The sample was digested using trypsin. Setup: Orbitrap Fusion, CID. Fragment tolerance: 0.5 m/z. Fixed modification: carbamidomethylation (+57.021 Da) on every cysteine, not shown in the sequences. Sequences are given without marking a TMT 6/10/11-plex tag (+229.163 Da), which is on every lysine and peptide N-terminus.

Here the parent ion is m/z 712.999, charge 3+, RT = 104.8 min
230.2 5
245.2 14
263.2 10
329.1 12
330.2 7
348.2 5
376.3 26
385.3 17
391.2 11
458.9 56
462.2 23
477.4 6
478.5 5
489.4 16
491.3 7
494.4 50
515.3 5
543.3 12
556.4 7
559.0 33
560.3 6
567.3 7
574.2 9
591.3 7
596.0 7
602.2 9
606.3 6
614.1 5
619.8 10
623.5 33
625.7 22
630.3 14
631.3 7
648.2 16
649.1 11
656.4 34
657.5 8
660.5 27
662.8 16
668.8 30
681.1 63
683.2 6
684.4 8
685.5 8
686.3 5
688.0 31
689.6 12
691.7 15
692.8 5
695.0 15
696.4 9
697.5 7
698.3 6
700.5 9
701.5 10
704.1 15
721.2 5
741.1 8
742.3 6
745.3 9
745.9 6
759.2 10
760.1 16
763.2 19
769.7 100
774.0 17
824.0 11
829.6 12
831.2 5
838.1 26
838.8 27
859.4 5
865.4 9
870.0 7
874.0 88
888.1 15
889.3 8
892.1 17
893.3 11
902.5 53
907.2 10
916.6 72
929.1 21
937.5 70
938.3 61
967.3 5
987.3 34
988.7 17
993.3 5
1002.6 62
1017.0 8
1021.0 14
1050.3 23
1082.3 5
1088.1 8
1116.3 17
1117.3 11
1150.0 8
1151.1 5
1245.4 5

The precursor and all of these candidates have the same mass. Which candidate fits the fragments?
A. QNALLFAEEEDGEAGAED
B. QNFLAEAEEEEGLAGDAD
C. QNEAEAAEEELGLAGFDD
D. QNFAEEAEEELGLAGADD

Candidate A.

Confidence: firm, 99%
Fragment assignments:
- 874.0: b14^2
- 916.6: b6
- 1002.6: b17^2
- 902.5: b15^2
- 494.4: b7^2
- 656.4: b4
- 623.5: b9^2
- 559.0: b8^2
- 688.0: b10^2
- 462.2: y5
- 929.1: b16-18^2
- 763.2: y8
- 774.0: b12^2
- 648.2: y7
- 829.6: b13-18^2
- 543.3: b3
- 391.2: y4
- 263.2: y2
- 745.3: y8-18 or b11^2
- 657.5: b4 M+1
- 591.3: y6
- 515.3: a3